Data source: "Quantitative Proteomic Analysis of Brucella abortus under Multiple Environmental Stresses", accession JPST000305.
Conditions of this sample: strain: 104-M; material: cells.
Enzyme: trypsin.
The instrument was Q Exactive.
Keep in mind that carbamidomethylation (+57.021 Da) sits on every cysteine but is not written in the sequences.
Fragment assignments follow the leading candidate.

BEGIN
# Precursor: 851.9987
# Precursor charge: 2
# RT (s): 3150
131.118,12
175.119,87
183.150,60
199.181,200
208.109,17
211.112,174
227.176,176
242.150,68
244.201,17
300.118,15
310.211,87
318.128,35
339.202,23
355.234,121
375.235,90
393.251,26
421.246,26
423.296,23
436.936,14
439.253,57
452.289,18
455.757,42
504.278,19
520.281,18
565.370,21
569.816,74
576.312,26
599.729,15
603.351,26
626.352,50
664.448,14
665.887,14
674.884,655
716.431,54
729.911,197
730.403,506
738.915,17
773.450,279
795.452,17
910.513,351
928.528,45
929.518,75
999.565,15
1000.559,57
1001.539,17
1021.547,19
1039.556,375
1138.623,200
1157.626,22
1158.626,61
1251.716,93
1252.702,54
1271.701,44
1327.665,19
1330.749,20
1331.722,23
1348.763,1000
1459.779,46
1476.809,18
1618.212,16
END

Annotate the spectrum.
175.119  y1 +R
375.235  y3 +TV
504.278  y4 +E
603.351  y5 +V
716.431  y6 +L
773.450  y7 +G
910.513  y8 +H
455.757  y8(2+)
1039.556  y9 +E
520.281  y9(2+)
1138.623  y10 +V
569.816  y10(2+)
1251.716  y11 +L
626.352  y11(2+)
1348.763  y12 +P
674.884  y12(2+)
1476.809  y13 +Q
738.915  y13(2+)
795.452  y14(2+) +L
227.176  b2 +IL
355.234  b3 +Q
452.289  b4 +P
565.370  b5 +L
664.448  b6 +V
1021.547  y9-H2O
1330.749  y12-H2O
1331.722  y12-NH3
665.887  y12-H2O(2+)
1459.779  y13-NH3
729.911  y13-H2O(2+)
730.403  y13-NH3(2+)
199.181  a2
242.150  LQ internal
310.211  PLV internal
339.202  LQP internal
439.253  PLVE internal
576.312  PLVEH internal

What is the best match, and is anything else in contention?
ILQPLVEHGLVETVR, very high
Apparently also in the isolation window: TSEILSAAGVTPTALNR, charge 2, m/z 850.97; its peaks: b3 318.128, y9 928.528, y10 999.565, y12 1157.626